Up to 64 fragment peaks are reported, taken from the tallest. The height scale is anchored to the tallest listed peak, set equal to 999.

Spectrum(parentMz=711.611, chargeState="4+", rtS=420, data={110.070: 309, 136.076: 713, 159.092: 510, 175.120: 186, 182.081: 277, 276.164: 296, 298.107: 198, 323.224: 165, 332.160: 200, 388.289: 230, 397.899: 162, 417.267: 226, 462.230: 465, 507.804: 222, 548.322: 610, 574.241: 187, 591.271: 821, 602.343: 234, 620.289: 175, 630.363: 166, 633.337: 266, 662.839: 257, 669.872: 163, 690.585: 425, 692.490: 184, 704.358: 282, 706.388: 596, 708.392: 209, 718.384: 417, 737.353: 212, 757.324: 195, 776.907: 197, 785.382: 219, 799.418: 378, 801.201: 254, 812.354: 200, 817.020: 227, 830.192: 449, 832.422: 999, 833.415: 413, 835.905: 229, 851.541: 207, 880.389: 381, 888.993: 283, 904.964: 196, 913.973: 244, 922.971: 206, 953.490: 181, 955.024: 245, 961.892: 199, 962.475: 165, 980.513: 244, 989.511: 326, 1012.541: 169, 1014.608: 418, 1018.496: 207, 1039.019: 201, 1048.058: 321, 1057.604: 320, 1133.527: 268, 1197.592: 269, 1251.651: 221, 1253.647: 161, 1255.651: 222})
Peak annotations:
175.120 → y1
276.164 → y2
462.230 → y4
591.271 → y5
704.358 → y6
832.422 → y8
1018.496 → y9
1133.527 → y10
332.160 → b3
1014.608 → b6
507.804 → b6++
799.418 → b11++
574.241 → y5-NH3
904.964 → b13-NH3++
851.541 → PALHK(+304.21) internal
110.070 → imm H
136.076 → imm Y
159.092 → imm W
ID: YPALHK(+304.21)PENQDIDWGALEGETR
Estimated confidence: 99%
Share of listed intensity explained: 37%; Backbone bonds with an ion: 11 of 21; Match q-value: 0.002; Protein match: Plastin-2 (LCP1, P13796); Location: 374-395; Protein's organism: Homo sapiens; Observed mass: 2842.415 Da; Stretches of unproven order: Y1-A3, L4-K6, P7-D11, G15-A16, G19-E20

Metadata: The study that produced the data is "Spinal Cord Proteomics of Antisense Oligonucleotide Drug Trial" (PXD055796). Material from Homo sapiens was analysed. Recorded for this sample: run type: fraction series; material: spinal cord tissue; extract: high-pH reversed-phase peptide fraction; fraction: 54. Cleaved with trypsin. Run on Orbitrap Astral, fragmented with HCD.